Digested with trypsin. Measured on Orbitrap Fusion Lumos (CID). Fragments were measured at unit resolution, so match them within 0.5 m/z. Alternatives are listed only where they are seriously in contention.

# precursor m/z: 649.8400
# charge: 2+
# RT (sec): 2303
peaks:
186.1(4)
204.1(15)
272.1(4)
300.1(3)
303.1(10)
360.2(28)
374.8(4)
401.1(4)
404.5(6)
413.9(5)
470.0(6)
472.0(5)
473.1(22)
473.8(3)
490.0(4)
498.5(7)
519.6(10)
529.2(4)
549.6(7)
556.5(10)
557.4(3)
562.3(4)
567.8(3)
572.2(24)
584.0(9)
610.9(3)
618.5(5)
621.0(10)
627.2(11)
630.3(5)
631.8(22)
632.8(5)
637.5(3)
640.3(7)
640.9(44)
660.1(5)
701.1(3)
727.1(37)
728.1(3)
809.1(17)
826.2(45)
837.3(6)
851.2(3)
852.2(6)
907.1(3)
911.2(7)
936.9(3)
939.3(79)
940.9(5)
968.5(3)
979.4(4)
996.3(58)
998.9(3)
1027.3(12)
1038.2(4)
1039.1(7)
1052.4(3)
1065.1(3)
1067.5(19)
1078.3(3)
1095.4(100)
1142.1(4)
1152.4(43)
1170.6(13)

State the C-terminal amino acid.
That is lysine (K).

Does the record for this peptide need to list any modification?
The answer is no.

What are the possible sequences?
RDYYEVLGVGK
Match confidence: almost certain

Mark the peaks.
* 186.1 = y2-H2O
* 204.1 = y2
* 272.1 = b2
* 303.1 = y3
* 360.2 = y4
* 473.1 = y5
* 572.2 = y6
* 640.9 = prec-H2O^2
* 727.1 = b5
* 728.1 = b5 iso1
* 809.1 = b6-NH3
* 826.2 = b6
* 939.3 = b7
* 979.4 = b8-NH3
* 996.3 = b8
* 1027.3 = y9
* 1067.5 = a9
* 1078.3 = b9-NH3
* 1095.4 = b9
* 1152.4 = b10

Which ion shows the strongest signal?
Ion: b9. m/z: 1095.4. Corresponds to the first 9 residues (RDYYEVLGV), charge 1+.

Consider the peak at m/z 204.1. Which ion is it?
The annotation at m/z 204.1 is y2, which stands for the last 2 residues (GK), charge 1+.

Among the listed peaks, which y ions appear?
y2, y3, y4, y5, y6 and y9.